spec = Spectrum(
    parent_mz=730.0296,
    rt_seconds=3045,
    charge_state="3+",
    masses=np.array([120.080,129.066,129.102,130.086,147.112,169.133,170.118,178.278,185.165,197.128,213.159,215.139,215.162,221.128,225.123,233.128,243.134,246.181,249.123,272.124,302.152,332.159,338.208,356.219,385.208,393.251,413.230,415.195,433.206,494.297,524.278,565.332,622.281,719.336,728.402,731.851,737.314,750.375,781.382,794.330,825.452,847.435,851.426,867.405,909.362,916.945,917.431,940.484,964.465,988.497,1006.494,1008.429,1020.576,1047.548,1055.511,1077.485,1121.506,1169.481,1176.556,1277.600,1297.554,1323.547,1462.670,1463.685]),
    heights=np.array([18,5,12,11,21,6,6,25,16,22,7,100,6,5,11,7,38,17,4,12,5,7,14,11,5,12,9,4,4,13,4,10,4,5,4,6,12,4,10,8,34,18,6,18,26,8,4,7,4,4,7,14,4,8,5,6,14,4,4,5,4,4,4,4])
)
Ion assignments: y1 at 147.112 | y5^2 at 302.152 | y15^2 at 916.945 | b2 at 243.134 | b3 at 356.219 | b16^2 at 964.465 | y1-H2O at 129.102 | y1-NH3 at 130.086 | b2-H2O at 225.123 | b3-H2O at 338.208 | a2 at 215.139 | internal FHK at 413.230 | Imm-F at 120.080
Leading candidate: EIIELLFHKMTDDPMNNK
Probability: 90%
Other possibilities: none
Monoisotopic mass: 2187.0704 Da
Error: -1.6 ppm
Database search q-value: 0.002
Taxon: Homo sapiens

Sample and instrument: Sample source (organism): Homo sapiens. Sample details: material: conditioned medium; strain: leader subpopulation. The digestion used trypsin. Peptides were fragmented with HCD and the spectra were recorded on Thermo Orbitrap Fusion Lumos Tribrid.